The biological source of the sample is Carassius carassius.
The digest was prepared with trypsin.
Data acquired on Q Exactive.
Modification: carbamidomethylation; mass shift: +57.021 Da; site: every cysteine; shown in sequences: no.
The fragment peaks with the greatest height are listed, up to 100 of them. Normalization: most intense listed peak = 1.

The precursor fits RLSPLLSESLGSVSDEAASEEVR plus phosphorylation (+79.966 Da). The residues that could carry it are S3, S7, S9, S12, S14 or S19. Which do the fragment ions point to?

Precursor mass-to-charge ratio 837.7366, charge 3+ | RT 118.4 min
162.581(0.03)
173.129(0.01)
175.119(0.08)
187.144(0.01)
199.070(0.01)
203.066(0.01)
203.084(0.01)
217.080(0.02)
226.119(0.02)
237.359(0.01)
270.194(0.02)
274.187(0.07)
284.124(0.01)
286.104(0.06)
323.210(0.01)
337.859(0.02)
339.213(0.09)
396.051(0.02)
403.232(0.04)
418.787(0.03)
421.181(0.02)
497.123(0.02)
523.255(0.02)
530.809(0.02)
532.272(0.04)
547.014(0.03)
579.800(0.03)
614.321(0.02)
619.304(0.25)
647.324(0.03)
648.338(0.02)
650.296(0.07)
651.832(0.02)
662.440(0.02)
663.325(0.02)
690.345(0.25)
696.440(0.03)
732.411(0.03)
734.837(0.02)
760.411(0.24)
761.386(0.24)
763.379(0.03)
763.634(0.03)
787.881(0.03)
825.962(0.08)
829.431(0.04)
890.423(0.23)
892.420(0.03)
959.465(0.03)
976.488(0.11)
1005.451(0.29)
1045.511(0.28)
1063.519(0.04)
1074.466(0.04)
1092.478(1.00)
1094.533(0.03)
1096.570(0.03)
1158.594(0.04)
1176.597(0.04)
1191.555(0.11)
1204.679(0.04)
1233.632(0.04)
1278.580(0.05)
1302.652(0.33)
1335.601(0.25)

Placement on S3 fits b5 at 647.324 and b6 at 760.411; placement on S7 does not. b5 at 647.324, b6 at 760.411 and b8 at 976.488: consistent with S3, not with S9. The modification must be on S3, not on S12, to fit b6 at 760.411, b8 at 976.488 and y13 at 1335.601. The peptide is RLS[+79.9663]PLLSESLGSVSDEAASEEVR; the site is S3.

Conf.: confident
Ion assignments:
175.12  y1
199.07  internal SE-H2O
203.07  internal SD
217.08  internal SE
270.19  b2
274.19  y2
339.21  b3-H3PO4
403.23  y3
523.26  b9-H2O++
532.27  y4
579.80  b10-H2O++
619.30  y5
647.32  b5
651.83  b12-H2O++
662.44  b6-H3PO4
690.35  y6
760.41  b6
761.39  y7
829.43  b7-H2O
890.42  y8
959.47  b8-NH3
976.49  b8
1005.45  y9
1045.51  b9-H2O
1063.52  b9
1074.47  y10-H2O
1092.48  y10
1158.59  b10-H2O
1176.60  b10
1191.56  y11
1233.63  b11
1278.58  y12
1302.65  b12-H2O
1335.60  y13